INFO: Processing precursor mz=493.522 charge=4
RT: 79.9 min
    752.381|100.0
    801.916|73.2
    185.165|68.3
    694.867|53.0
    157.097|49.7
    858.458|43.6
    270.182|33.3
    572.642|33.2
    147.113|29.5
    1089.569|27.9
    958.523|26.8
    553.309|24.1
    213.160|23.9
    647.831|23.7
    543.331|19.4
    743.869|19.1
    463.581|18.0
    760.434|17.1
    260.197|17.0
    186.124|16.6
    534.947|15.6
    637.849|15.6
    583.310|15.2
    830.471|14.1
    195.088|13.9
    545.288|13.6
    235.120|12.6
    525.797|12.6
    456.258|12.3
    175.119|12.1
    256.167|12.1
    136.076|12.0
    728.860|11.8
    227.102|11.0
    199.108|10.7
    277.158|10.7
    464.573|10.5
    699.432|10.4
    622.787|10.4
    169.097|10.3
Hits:
1. VGVLVDNK[+57.0215]MQMRPWLK, 0.90
Elemental formula: C88H147N25O22S2
Backbone bonds with an ion: 13 of 15
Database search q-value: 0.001
Protein's organism: Nematostella vectensis
Neutral mass: 1970.059 Da
Marked peaks: {"147.113": "y_1", "157.097": "b_2", "185.165": "int(VL-CO)", "213.160": "int(VL)", "256.167": "b_3", "260.197": "y_2", "270.182": "int(GVL)", "463.581": "y_10^3+", "534.947": "y_12^3+", "543.331": "y_4", "545.288": "y_8^2+", "572.642": "y_13^3+", "637.849": "y_9^2+", "694.867": "y_10^2+", "699.432": "y_5", "743.869": "y_11-NH3^2+", "752.381": "y_11^2+", "801.916": "y_12^2+", "830.471": "y_6", "858.458": "y_13^2+", "958.523": "y_7", "1089.569": "y_8"}

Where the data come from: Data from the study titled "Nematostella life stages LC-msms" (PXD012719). The sample comes from Nematostella vectensis. Protein digestion was performed with trypsin. The spectra come from Q Exactive, and fragmentation was by HCD.